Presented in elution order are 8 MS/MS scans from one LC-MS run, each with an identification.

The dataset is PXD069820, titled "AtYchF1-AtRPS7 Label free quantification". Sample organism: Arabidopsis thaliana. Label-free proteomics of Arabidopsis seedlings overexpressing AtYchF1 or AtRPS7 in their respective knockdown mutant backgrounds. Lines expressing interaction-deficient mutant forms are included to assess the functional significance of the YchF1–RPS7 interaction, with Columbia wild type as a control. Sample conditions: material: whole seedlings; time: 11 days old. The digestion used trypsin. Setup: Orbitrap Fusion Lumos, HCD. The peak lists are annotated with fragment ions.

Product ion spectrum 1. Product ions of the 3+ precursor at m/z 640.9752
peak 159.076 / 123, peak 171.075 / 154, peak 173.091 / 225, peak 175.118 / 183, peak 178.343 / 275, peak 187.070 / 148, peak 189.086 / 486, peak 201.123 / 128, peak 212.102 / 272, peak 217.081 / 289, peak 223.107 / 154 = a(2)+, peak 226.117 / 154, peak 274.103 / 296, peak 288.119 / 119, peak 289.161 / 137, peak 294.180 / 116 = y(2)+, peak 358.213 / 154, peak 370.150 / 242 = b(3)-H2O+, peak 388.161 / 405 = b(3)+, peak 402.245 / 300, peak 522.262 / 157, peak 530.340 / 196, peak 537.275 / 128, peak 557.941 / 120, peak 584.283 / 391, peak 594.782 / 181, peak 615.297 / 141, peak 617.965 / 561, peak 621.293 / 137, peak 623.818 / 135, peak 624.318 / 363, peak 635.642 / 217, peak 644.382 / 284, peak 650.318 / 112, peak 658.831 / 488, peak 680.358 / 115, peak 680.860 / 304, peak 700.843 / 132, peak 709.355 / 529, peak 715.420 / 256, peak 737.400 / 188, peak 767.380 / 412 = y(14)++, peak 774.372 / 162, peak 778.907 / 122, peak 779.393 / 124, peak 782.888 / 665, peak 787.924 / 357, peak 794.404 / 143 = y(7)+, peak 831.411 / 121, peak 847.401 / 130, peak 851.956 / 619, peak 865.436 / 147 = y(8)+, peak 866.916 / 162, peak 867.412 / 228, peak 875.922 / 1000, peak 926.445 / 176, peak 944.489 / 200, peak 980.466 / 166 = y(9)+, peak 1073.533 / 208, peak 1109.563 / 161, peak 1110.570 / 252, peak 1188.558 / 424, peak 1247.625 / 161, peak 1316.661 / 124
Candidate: SYHPDVNKDAGAEDKFK
Certainty: high, 90%
Molecular formula: C84H125N23O29
Calculated monoisotopic mass: 1919.9014 Da
Precursor error: +1.3 ppm

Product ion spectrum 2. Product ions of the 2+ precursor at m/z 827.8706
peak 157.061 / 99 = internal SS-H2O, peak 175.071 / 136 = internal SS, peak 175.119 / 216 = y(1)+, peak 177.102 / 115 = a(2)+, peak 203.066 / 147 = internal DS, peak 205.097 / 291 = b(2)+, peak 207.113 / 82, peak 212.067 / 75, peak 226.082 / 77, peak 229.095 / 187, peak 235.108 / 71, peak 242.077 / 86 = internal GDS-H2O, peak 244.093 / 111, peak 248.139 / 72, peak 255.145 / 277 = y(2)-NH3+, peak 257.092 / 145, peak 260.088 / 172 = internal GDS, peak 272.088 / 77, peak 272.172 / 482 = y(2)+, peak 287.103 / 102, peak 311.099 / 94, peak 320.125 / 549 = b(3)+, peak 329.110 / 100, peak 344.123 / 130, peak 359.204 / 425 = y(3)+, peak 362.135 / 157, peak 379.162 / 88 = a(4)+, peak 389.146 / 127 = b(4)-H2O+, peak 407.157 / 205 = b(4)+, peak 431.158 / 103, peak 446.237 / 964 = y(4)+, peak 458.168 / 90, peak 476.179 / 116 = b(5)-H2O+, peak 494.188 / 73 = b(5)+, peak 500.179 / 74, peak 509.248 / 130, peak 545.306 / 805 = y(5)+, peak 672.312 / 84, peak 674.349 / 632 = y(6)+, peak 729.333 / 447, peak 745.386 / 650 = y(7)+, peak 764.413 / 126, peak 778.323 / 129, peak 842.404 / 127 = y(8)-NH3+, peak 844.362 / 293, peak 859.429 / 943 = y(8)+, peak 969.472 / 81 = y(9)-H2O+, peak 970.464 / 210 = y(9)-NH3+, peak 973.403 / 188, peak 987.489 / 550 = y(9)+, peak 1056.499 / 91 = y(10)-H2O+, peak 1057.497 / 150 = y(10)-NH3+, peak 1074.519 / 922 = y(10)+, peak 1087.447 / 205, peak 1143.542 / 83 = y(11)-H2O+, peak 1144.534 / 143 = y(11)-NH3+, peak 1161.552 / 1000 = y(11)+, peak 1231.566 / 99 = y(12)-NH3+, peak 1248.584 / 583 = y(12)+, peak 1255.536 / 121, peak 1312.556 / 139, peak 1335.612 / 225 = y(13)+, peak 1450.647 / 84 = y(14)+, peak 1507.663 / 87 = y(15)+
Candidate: FGDSSSSQNAEVSSPR
Certainty: very high, 99%
Molecular formula: C66H103N21O29
Calculated monoisotopic mass: 1653.7231 Da
Precursor error: +2.2 ppm
Species: Arabidopsis thaliana

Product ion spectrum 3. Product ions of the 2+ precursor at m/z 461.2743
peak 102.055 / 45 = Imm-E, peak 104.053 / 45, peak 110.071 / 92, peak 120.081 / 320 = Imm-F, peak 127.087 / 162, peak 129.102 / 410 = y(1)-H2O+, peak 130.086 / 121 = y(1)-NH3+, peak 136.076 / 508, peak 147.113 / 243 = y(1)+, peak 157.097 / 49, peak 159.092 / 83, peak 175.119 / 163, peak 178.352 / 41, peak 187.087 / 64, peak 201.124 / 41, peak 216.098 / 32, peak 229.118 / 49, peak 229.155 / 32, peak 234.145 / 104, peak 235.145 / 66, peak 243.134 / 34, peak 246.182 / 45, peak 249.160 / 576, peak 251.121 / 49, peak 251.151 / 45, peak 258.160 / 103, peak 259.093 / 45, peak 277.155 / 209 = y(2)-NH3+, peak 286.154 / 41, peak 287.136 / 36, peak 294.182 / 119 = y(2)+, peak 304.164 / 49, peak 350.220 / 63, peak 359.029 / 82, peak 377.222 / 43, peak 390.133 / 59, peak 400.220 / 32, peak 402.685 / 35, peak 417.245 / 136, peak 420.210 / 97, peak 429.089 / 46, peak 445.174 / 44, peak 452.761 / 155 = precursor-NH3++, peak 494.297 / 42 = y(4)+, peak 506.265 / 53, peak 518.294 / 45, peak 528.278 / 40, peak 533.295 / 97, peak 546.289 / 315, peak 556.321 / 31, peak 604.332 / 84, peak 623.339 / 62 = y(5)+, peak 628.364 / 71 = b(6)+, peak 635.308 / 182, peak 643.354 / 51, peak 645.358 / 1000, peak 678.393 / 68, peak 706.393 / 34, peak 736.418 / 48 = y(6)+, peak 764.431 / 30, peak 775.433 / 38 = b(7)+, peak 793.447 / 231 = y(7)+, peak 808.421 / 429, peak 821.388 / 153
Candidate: KGIESLFK
Certainty: very high, 99%
Molecular formula: C43H72N10O12
Calculated monoisotopic mass: 920.5331 Da
Precursor error: +1.0 ppm
Likely co-fragmented peptide: VWEEMVK (2+), giving 246.182 [y(2)+], 286.154 [b(2)+], 377.222 [y(3)+], 506.265 [y(4)+], 635.308 [y(5)+], 821.388 [y(6)+]

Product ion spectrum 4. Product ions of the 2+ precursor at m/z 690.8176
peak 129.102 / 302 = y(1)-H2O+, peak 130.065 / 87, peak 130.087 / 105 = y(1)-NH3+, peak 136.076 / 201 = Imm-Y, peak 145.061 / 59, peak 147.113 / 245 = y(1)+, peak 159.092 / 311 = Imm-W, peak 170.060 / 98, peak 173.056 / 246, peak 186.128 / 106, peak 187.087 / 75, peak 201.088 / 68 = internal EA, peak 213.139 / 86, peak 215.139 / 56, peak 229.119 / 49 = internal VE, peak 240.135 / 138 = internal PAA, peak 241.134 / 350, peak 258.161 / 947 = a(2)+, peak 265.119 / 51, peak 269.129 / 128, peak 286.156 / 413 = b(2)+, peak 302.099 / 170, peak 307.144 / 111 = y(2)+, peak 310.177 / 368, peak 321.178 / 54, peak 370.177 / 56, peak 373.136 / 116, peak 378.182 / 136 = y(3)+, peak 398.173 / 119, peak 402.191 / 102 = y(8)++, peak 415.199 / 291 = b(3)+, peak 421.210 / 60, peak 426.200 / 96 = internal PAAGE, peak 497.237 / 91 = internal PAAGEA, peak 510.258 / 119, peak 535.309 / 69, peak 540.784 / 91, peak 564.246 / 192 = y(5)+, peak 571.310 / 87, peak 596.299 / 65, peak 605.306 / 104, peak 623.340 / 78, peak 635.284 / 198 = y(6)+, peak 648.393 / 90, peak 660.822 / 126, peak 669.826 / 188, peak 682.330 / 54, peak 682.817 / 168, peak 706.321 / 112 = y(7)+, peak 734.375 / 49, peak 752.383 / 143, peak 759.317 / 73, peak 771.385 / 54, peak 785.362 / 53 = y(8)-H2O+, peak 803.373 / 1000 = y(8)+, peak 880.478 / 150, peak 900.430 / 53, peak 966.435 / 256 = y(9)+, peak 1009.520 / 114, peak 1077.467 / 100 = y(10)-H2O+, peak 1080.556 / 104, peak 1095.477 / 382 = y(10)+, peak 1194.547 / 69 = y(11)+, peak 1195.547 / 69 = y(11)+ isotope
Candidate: WVEYPAAGEAC[Carbamidomethyl]K
Certainty: very high, 99%
Molecular formula: C62H89N15O19S
Calculated monoisotopic mass: 1379.6180 Da
Precursor error: +1.9 ppm

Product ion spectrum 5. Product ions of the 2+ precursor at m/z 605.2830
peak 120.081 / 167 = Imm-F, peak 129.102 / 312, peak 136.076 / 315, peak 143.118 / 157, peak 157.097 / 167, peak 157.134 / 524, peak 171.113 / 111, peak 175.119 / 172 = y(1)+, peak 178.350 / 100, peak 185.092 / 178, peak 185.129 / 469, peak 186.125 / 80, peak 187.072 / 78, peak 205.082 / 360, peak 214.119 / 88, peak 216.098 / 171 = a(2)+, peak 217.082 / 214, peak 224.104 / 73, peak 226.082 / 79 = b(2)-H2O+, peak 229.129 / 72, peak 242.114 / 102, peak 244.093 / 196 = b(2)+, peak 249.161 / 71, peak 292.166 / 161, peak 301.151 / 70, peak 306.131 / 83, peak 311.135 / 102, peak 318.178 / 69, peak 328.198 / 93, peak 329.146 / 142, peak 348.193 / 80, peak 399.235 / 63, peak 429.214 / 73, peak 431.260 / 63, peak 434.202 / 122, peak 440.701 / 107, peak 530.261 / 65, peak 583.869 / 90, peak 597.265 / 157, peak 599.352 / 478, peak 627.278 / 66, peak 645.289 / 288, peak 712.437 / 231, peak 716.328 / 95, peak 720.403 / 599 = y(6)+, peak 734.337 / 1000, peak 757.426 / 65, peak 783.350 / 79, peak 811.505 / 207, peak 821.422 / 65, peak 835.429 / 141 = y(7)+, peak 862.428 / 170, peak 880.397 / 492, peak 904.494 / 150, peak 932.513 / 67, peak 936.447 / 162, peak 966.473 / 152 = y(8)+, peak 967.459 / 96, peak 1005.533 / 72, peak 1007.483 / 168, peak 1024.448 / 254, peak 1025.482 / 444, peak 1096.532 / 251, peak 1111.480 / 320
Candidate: NEMDPSLTFR
Certainty: high, 90%
Molecular formula: C51H80N14O18S
Calculated monoisotopic mass: 1208.5496 Da
Precursor error: +1.5 ppm

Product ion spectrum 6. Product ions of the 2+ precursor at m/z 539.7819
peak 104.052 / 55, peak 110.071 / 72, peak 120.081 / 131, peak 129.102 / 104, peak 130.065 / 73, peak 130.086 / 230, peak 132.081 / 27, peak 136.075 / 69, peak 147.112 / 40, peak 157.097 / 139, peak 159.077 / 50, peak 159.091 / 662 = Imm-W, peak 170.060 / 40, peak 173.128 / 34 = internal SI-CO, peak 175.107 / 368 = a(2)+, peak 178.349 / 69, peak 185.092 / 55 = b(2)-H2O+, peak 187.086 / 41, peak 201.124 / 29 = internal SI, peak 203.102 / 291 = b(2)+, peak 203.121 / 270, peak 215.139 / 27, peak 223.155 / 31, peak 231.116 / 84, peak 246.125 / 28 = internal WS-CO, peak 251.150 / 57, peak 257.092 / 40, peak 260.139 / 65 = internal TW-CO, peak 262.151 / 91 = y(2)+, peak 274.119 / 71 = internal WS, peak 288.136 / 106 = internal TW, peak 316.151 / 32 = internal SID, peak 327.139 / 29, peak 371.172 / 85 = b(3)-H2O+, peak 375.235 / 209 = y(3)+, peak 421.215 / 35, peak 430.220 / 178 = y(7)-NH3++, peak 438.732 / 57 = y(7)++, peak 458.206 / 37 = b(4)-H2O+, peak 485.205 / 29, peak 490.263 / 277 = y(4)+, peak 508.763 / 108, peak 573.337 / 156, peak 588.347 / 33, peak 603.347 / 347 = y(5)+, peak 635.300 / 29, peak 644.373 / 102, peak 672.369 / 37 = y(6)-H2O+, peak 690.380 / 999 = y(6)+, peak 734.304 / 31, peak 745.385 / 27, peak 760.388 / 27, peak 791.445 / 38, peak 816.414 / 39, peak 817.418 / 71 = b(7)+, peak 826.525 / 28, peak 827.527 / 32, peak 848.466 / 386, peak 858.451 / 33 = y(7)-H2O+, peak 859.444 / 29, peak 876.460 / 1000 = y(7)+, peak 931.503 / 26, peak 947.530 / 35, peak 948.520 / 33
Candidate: TTWSIDLSR
Certainty: very high, 99%
Molecular formula: C47H75N13O16
Calculated monoisotopic mass: 1077.5455 Da
Precursor error: +3.5 ppm

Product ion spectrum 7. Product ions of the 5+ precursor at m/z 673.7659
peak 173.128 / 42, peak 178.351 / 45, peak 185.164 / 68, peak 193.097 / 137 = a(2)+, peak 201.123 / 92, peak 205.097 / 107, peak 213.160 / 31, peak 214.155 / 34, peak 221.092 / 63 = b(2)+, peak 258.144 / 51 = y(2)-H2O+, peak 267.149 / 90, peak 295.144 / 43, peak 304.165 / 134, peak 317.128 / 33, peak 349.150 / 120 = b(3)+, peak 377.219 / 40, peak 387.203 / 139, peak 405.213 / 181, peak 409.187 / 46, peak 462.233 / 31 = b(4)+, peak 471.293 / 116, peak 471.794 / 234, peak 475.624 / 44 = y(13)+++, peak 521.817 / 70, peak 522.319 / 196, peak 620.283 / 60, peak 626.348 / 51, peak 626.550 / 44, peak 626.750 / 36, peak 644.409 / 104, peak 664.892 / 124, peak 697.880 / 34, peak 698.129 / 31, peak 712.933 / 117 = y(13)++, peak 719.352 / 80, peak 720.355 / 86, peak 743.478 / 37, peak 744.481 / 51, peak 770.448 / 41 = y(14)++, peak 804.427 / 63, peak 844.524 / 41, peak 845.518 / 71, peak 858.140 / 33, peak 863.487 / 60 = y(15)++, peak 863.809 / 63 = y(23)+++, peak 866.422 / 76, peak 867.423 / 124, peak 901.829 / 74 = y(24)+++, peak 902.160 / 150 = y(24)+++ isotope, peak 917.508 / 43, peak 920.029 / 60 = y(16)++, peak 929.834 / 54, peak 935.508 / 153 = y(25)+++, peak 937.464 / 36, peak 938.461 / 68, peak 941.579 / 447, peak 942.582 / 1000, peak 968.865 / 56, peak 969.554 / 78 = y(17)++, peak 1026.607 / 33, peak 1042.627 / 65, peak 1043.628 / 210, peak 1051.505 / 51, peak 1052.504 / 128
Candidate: GYQIVTNGTENHLVLWDLRPLGLTGNKVEK
Certainty: high, 90%
Molecular formula: C151H242N42O45
Calculated monoisotopic mass: 3363.7939 Da
Precursor error: -0.2 ppm
Likely co-fragmented peptide: FGVTPTVTAALLR (2+), giving 205.097 [b(2)+], 304.165 [b(3)+], 405.213 [b(4)+], 644.409 [y(6)+], 743.478 [y(7)+], 844.524 [y(8)+], 941.579 [y(9)+], 1042.627 [y(10)+]

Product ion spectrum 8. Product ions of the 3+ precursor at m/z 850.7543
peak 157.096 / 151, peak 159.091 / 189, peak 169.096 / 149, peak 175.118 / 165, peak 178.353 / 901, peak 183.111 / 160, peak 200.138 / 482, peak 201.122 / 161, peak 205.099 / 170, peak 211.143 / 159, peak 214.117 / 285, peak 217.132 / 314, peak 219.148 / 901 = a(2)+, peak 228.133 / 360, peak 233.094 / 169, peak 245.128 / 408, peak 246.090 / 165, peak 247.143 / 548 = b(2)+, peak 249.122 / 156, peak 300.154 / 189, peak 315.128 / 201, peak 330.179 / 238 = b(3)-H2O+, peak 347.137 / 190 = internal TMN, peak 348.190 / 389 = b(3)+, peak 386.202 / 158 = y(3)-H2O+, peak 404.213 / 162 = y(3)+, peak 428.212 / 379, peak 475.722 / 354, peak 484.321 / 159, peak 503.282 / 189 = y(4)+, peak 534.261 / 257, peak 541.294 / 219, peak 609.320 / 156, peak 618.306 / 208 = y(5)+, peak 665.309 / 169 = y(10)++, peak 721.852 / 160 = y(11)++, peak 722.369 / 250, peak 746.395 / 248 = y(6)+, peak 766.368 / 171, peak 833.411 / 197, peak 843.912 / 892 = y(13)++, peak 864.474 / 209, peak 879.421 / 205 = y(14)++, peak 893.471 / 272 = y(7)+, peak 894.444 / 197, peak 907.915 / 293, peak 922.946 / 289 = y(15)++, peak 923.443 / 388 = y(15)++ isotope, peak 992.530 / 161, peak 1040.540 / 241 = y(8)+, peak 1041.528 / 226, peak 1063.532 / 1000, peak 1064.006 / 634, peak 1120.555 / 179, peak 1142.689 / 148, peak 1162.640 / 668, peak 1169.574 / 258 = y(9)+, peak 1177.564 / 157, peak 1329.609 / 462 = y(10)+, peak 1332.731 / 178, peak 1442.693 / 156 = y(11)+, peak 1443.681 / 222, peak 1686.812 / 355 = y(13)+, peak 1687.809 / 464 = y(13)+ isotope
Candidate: VFTMNLSAPFIC[Carbamidomethyl]EFFKDVQEK
Certainty: very high, 99%
Molecular formula: C118H176N26O33S2
Calculated monoisotopic mass: 2549.2335 Da
Precursor error: +3.0 ppm